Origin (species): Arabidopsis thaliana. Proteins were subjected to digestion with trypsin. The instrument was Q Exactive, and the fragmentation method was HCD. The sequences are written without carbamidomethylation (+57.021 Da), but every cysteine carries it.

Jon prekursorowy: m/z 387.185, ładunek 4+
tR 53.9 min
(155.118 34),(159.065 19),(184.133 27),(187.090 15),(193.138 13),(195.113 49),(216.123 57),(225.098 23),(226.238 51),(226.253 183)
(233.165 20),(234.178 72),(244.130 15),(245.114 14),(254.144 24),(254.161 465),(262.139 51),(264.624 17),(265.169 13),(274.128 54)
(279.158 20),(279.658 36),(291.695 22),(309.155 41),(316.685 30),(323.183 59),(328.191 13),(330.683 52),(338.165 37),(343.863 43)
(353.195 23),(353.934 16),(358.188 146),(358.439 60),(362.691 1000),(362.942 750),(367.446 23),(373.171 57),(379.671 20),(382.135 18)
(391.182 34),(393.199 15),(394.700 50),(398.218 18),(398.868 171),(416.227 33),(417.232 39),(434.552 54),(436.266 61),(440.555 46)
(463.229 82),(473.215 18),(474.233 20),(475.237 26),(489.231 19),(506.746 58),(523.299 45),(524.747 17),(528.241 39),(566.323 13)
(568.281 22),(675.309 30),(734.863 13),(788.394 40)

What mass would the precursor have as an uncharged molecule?
1544.711 Da, obtained as 4 × (m/z − 1.00728).

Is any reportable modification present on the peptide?
Yes, specifically phosphorylation on S3.

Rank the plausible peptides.
RPS[Phospho]LSHLFHEDK [firm]

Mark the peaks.
m/z 362.69: precursor-H3PO4++++
m/z 362.94: precursor-H3PO4++++ isotope
m/z 254.16: b2
m/z 463.23: y7++
m/z 436.27: b4-H3PO4
m/z 323.18: b3-H3PO4
m/z 506.75: y8++
m/z 373.17: y3-H2O
m/z 330.68: b6-H3PO4++
m/z 262.14: y2
m/z 394.70: y6++
m/z 523.30: b5-H3PO4
m/z 309.16: y7+++
m/z 788.39: y6
m/z 528.24: y4
m/z 391.18: y3
m/z 675.31: y5
m/z 225.10: internal-SH
m/z 379.67: b6++
m/z 382.14: internal-HED
m/z 398.22: internal-HLF
m/z 264.62: y4++
m/z 187.09: y3-H2O++
m/z 244.13: y2-H2O
m/z 245.11: y2-NH3

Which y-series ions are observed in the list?
y2, y3, y4, y5, y6, y7 and y8.

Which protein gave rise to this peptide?
(thale cress) hypothetical protein (AT9943_LOCUS23065, A0A7G2FKI5), residues 76 to 87 (not unique: other genes encoding it, 1).

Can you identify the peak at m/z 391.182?
Peak m/z 391.182 -> y3: the last 3 residues (EDK), charge 1+.